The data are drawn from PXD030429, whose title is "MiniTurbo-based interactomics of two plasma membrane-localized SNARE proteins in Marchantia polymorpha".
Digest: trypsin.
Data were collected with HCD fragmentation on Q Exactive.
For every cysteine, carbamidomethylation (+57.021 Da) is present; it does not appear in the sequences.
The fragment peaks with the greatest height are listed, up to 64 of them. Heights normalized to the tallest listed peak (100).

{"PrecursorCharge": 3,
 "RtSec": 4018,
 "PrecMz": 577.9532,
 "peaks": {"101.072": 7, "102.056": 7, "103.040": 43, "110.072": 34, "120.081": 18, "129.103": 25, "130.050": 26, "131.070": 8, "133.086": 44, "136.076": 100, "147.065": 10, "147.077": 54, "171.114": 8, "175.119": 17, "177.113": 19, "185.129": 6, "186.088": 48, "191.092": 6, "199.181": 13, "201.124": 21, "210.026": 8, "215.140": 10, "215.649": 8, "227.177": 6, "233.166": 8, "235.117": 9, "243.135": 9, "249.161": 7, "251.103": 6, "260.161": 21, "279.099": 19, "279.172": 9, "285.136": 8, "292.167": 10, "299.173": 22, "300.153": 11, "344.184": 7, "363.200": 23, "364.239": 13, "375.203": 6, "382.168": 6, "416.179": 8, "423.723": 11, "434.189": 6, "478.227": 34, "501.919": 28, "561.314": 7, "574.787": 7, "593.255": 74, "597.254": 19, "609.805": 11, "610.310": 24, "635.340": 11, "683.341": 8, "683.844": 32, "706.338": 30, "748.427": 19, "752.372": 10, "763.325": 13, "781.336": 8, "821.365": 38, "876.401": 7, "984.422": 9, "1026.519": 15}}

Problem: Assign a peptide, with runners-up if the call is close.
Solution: YKTIEIYDIDDSTR
ID confidence: near certain
Alternative assignments: none

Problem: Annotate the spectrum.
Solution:
102.06 → immonium E
136.08 → immonium Y
175.12 → y_1
292.17 → b_2
344.18 → internal TIE
363.20 → y_3
375.20 → b_3-H2O
478.23 → y_4
593.26 → y_5
635.34 → b_5
706.34 → y_6
748.43 → b_6
821.37 → y_7
984.42 → y_8
1026.52 → b_8

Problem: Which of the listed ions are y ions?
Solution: y1, y3, y4, y5, y6, y7 and y8.

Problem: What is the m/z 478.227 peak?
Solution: m/z: 478.227 | Ion: y_4 | Description: the last 4 residues (DSTR), charge 1+

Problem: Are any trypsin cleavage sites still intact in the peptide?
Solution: The sequence shows 1: after K2.